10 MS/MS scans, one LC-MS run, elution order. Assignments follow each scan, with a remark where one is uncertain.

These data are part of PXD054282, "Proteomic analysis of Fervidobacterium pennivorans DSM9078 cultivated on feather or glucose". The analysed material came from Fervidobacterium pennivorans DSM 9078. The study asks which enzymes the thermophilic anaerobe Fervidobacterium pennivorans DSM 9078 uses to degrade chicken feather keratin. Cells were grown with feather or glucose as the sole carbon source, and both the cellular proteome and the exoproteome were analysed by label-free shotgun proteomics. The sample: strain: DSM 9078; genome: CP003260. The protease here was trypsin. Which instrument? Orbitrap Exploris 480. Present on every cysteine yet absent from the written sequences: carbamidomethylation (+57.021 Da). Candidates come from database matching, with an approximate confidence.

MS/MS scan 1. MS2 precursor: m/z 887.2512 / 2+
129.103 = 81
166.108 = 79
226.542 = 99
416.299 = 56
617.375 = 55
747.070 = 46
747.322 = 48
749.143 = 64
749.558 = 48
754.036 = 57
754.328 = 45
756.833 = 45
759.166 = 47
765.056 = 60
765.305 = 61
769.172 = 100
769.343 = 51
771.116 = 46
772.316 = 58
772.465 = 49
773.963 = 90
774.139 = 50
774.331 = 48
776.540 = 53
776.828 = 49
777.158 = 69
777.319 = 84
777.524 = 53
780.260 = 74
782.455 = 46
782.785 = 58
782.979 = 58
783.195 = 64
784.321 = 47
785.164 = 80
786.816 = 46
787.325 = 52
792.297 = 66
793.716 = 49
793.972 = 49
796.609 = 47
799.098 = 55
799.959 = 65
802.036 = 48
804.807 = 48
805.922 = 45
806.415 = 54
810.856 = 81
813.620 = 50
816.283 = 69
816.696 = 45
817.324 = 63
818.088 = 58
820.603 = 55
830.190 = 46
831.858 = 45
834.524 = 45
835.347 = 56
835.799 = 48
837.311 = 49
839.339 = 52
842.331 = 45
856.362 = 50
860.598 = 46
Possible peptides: unassigned

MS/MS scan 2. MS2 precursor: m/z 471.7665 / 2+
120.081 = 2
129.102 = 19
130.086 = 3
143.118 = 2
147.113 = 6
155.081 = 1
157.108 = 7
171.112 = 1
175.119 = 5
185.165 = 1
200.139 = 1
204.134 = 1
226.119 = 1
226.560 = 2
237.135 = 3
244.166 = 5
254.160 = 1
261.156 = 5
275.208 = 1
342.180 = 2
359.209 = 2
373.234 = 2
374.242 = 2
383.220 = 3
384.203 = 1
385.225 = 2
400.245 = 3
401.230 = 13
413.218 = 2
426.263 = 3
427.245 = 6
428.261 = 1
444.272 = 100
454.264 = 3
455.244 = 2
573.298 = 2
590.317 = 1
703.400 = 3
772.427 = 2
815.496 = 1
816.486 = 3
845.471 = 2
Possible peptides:
1. KDLINDPK | unlikely
Annotation:
- y1-H2O, 129.102
- y1-NH3, 130.086
- y1, 147.113
- b2-H2O, 226.119
- y2, 244.166

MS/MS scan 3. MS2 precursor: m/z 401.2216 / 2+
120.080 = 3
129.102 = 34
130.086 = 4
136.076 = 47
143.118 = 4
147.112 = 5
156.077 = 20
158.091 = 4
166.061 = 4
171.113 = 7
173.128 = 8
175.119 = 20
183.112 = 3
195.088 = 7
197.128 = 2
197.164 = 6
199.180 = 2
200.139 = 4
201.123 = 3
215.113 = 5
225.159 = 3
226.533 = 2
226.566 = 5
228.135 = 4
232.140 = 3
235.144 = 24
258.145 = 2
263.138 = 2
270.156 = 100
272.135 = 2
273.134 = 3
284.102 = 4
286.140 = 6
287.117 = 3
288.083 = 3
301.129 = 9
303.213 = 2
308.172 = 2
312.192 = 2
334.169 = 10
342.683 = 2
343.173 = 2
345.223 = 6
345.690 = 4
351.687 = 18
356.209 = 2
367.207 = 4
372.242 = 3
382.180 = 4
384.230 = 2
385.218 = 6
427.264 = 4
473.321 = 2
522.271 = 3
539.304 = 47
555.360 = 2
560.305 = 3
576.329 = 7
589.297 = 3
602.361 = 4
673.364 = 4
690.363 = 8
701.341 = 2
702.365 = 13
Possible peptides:
1. VYHGLGR | likely
Annotation:
- imm(Y), 136.076
- internal GL-CO, 143.118
- y1-NH3, 158.091
- internal GL, 171.113
- y1, 175.119
- internal HG, 195.088
- y2-NH3, 215.113
- internal GLG, 228.135
- y2, 232.140
- a2, 235.144
- b2, 263.138
- y5^2, 270.156
- internal YH-CO, 273.134
- internal YH, 301.129
- internal HGL, 308.172
- y6-NH3^2, 343.173
- y3, 345.223
- y6^2, 351.687
- y4-NH3, 385.218
- y5, 539.304
- y6, 702.365

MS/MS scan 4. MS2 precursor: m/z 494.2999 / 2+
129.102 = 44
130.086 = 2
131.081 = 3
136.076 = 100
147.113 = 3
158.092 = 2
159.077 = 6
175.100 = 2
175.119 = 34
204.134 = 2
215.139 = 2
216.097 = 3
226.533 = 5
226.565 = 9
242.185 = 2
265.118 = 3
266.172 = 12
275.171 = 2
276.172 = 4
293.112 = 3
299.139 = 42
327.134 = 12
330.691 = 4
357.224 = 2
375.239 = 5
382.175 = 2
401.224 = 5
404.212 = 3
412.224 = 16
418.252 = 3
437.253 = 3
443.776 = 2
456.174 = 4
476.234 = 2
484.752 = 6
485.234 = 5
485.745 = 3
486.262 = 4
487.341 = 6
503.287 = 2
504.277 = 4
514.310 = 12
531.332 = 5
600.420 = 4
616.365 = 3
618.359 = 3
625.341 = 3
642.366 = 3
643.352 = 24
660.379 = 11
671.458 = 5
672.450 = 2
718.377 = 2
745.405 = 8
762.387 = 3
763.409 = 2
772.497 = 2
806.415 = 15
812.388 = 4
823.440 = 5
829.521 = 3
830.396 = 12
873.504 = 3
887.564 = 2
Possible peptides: no confident match

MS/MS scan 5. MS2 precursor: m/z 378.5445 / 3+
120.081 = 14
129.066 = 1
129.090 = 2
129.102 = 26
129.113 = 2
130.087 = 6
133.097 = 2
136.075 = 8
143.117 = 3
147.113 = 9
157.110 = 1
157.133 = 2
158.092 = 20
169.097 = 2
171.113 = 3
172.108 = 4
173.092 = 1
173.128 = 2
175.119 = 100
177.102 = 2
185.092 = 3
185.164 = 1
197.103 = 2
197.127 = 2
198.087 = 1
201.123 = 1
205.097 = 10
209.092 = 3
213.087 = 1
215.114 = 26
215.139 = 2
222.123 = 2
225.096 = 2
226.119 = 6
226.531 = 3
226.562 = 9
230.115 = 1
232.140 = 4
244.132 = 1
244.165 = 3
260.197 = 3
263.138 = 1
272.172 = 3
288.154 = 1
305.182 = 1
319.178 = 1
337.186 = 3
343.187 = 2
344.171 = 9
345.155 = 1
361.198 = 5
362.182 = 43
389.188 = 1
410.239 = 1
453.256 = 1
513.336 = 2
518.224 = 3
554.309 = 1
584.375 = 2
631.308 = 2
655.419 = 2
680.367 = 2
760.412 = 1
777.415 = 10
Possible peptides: unidentified

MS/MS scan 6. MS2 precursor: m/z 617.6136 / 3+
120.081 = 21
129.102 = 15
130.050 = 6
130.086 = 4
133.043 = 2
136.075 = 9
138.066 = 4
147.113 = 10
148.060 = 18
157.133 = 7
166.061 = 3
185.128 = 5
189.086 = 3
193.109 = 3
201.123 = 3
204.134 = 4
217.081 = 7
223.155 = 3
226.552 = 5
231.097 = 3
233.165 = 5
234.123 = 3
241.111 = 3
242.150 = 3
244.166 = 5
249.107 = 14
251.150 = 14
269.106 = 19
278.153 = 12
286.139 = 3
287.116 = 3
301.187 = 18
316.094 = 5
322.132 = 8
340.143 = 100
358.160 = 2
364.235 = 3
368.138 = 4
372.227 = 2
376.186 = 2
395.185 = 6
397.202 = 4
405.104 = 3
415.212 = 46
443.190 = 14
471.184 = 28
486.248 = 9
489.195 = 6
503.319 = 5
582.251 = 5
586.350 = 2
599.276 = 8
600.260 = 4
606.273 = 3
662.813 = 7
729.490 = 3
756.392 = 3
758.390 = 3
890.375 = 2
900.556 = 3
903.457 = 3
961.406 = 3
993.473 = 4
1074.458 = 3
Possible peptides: none found

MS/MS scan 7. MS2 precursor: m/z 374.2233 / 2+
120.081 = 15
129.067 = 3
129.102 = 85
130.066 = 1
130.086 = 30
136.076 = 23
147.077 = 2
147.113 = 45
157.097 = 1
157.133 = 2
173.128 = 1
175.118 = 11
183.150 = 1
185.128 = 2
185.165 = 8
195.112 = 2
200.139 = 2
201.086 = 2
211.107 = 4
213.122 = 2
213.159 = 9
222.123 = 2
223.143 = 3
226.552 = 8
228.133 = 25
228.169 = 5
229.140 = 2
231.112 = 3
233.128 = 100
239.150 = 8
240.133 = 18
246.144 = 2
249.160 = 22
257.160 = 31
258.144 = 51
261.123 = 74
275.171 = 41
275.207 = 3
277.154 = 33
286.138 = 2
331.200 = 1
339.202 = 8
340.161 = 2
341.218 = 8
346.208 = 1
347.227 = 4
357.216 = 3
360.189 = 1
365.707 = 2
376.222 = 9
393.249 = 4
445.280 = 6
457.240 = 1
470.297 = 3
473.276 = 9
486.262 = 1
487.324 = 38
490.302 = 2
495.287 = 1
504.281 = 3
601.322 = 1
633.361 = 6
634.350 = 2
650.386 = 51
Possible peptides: no reliable match

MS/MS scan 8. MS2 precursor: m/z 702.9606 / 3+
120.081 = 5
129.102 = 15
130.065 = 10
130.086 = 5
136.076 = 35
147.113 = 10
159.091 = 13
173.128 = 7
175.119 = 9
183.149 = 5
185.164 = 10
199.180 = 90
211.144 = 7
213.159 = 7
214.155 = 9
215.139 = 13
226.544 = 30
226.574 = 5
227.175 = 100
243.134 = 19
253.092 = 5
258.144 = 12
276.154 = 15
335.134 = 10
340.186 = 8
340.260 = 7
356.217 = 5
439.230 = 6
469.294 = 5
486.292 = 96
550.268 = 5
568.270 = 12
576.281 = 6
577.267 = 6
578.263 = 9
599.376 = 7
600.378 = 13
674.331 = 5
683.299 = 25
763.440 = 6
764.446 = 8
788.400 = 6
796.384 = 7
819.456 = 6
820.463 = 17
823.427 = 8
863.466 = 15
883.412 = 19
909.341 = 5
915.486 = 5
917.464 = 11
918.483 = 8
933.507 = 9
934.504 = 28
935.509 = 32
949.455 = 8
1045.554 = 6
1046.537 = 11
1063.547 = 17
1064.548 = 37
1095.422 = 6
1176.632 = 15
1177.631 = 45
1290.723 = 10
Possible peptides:
1. DGYSFHDSWESLDETYR | probable
Calculated monoisotopic mass: 2105.8603 Da; Intensity explained: 15%; Taxon: Fervidobacterium pennivorans
Annotation:
- imm(F), 120.081
- imm(Y), 136.076
- imm(W), 159.091
- y1, 175.119
- y3, 439.230
- y4-H2O, 550.268
- y4, 568.270
- y5, 683.299
- y6, 796.384
- y7, 883.412
- b8, 909.341
- b9, 1095.422
Another precursor seems to contribute: ILLENGYIPIEK [z=2] - y1 147.113, b2 227.175, y2 276.154, b3 340.260, y4 486.292, y5 599.376, y7 819.456, y8 933.507

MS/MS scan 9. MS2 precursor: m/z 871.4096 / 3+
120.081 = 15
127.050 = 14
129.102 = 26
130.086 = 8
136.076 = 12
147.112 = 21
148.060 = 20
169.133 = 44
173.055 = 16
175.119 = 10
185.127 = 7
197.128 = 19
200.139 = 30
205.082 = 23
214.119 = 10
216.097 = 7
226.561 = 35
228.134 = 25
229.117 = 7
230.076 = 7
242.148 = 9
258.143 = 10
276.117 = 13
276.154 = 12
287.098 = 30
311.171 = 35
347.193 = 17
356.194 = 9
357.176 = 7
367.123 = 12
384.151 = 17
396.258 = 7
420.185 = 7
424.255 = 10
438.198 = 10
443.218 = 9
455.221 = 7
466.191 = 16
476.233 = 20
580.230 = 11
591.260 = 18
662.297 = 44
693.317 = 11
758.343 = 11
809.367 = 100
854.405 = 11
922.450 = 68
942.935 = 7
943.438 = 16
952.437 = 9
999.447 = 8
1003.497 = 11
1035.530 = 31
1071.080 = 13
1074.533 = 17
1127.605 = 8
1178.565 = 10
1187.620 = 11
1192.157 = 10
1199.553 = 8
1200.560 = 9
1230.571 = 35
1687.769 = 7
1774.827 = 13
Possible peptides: unknown

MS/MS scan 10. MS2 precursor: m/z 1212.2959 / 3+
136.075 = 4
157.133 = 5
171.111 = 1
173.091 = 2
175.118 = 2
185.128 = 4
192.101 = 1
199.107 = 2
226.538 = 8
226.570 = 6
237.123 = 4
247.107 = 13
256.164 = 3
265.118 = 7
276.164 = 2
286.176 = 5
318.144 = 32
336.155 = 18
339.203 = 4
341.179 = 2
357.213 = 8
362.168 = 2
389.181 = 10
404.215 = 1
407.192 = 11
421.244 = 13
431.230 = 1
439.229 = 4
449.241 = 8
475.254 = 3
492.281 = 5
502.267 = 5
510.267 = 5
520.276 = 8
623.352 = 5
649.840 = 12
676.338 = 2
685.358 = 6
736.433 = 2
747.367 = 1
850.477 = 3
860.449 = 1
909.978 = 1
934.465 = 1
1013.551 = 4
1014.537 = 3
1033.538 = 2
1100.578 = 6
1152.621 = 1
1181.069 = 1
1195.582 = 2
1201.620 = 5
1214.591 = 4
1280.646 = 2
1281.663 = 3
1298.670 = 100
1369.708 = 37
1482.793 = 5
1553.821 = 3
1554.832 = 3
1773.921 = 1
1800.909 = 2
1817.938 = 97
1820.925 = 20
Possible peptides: unidentified